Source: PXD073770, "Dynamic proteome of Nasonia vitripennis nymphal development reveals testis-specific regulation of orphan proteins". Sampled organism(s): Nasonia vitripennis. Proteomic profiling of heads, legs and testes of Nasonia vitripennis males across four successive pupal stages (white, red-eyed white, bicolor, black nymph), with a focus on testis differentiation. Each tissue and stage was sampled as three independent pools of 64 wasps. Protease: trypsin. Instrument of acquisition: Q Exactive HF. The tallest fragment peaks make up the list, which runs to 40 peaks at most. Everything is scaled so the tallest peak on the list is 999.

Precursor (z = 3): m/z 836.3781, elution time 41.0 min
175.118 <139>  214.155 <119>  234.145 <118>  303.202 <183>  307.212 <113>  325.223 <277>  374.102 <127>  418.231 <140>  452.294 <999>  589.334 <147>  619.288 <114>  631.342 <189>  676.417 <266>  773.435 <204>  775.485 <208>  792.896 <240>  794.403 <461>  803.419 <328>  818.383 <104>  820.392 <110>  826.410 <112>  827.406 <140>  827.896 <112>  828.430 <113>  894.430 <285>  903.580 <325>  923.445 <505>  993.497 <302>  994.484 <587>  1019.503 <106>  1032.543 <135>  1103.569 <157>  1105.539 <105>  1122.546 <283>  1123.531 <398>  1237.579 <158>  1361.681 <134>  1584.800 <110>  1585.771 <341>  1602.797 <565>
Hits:
* KPVPENNDVEDM(ox)EAEYNVDGVK, probability 99%
Chemical formula: C105H163N27O42S
Calculated monoisotopic mass: 2506.1170 Da
Precursor mass error: -1.8 ppm
Explained intensity: 42%
Bond coverage: 12 of 21
Residues the ladder does not order: K1-V3, P4-D8, N17-V18, G20-K22
Peak annotations: 303.202 y3; 418.231 y4; 631.342 y6; 794.403 y7; 923.445 y8; 994.484 y9; 1123.531 y10; 325.223 b3; 894.430 b8; 993.497 b9; 1122.546 b10; 1237.579 b11; 619.288 b11^2; 307.212 b3-H2O